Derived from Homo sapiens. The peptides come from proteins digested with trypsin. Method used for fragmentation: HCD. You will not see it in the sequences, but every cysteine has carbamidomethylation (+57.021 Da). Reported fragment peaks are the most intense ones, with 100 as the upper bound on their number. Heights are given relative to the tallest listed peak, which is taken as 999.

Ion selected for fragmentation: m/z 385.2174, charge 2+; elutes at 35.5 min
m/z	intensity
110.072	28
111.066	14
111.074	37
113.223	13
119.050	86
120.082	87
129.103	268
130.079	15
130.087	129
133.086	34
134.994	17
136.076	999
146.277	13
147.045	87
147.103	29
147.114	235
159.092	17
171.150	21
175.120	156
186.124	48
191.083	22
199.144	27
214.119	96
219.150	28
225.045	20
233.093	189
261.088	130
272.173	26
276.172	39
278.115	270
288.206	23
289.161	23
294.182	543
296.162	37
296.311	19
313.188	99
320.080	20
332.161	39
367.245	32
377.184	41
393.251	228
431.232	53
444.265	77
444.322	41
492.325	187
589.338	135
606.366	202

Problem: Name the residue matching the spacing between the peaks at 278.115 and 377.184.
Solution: The observed gap, 99.069, agrees with the residue mass of valine (V), 99.068.

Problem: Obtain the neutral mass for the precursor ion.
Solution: The expression (m/z − 1.00728) × 2 evaluates to 768.420 Da.

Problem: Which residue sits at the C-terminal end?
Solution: Lysine (K).

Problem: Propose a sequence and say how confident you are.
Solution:
* YNVVFK [98%]

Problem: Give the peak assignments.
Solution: 120.08 -> immonium F; 129.10 -> y1-H2O; 130.09 -> y1-NH3; 136.08 -> immonium Y; 147.11 -> y1; 171.15 -> int. VV-CO; 186.12 -> int. NV-CO; 199.14 -> int. VV; 214.12 -> int. NV; 261.09 -> b2-NH3; 276.17 -> y2-H2O; 278.12 -> b2; 294.18 -> y2; 313.19 -> int. NVV; 377.18 -> b3; 393.25 -> y3; 492.33 -> y4; 589.34 -> y5-NH3; 606.37 -> y5

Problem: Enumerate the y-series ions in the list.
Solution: y1, y2, y3, y4 and y5.

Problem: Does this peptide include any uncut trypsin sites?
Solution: No, none.

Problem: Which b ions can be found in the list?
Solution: b2 and b3.

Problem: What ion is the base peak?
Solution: At m/z 136.076: immonium Y, corresponding to the immonium ion of tyrosine.